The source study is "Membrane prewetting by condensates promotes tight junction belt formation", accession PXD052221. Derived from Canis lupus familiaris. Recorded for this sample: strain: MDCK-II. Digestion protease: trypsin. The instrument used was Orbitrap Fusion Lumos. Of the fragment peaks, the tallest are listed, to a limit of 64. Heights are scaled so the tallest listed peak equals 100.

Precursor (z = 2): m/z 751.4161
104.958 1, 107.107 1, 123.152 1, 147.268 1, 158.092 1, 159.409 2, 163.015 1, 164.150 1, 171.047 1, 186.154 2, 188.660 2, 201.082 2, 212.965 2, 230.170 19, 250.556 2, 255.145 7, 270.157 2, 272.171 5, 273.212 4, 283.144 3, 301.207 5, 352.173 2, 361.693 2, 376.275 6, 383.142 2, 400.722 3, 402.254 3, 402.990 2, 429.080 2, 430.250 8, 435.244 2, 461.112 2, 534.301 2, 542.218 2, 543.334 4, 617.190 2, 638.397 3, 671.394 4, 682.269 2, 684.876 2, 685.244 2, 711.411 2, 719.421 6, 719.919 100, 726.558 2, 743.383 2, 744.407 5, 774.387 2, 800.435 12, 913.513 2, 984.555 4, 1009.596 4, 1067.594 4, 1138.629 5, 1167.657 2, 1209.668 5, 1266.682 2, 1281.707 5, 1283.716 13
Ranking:
#1 [TMT6plex]-AEIQELAM[Oxidation]VPR (prob. 99%)
Mods: a TMT 6/10/11-plex tag on the N-terminus and oxidation on M8 | Formula: C62[13C]4H113N16[15N]O20S | Monoisotopic mass: 1500.8173 Da | Error: +0.2 ppm | Matched intensity: 31% | Bond coverage: 8 of 10 | Taxon: Canis lupus | Observed mass: 1500.818 Da | Order not shown by the fragments: M8-V9, P10-R11
Ion assignments: 230.170: tag ion, 800.435: b5, 430.250: b2, 255.145: y2-NH3, 719.421: precursor-CH4SO++, 301.207: b1, 272.171: y2, 543.334: b3, 671.394: b4, 984.555: b7, 1067.594: b8-CH4SO, 273.212: a1, 638.397: y6-CH4SO, 402.254: a2, 913.513: b6, 158.092: y1-NH3